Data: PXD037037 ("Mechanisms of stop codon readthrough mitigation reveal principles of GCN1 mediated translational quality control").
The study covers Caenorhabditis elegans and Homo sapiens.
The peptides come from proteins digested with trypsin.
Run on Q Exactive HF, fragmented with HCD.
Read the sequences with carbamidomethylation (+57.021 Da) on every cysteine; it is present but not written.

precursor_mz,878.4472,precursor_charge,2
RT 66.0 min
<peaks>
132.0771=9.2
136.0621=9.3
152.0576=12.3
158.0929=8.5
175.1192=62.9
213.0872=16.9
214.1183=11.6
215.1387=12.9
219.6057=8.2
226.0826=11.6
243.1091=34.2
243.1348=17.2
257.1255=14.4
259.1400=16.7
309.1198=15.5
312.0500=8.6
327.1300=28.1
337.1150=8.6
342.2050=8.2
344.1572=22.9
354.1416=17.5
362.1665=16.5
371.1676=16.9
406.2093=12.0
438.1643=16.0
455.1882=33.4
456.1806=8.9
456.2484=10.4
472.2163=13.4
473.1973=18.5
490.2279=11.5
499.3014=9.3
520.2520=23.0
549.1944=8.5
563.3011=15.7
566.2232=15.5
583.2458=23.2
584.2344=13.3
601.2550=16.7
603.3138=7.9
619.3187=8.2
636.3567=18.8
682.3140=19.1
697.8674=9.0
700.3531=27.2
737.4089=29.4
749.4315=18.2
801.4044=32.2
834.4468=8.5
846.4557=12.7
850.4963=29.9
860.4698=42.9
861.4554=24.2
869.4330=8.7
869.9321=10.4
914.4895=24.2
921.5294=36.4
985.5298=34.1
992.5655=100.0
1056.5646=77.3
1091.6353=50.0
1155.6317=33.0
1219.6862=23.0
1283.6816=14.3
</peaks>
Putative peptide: ETNQQVAALTHQM(ox)IR (near certain)
PTMs: oxidation on M13
Elemental formula: C72H122N24O25S
Cleavages seen: 9 of 14
Residues the ladder does not order: E1-Q4, Q12-I14
Fragment ions: {"175.1192": "y(1)", "563.3011": "y(4)", "700.3531": "y(5)", "801.4044": "y(6)", "914.4895": "y(7)", "985.5298": "y(8)", "1056.5646": "y(9)", "1155.6317": "y(10)", "1283.6816": "y(11)", "473.1973": "b(4)", "601.2550": "b(5)", "158.0929": "y(1)-NH3", "499.3014": "y(4)-CH4SO", "636.3567": "y(5)-CH4SO", "737.4089": "y(6)-CH4SO", "850.4963": "y(7)-CH4SO", "921.5294": "y(8)-CH4SO", "992.5655": "y(9)-CH4SO", "1091.6353": "y(10)-CH4SO", "1219.6862": "y(11)-CH4SO", "697.8674": "y(12)-NH3²⁺", "213.0872": "b(2)-H2O", "327.1300": "b(3)-H2O", "455.1882": "b(4)-H2O", "456.1806": "b(4)-NH3", "583.2458": "b(5)-H2O", "584.2344": "b(5)-NH3", "682.3140": "b(6)-H2O", "869.4330": "parent-H2O²⁺", "869.9321": "parent-NH3²⁺", "215.1387": "int. LT", "243.1091": "int. NQ", "257.1255": "int. QQ", "344.1572": "int. TNQ", "371.1676": "int. NQQ", "472.2163": "int. TNQQ"}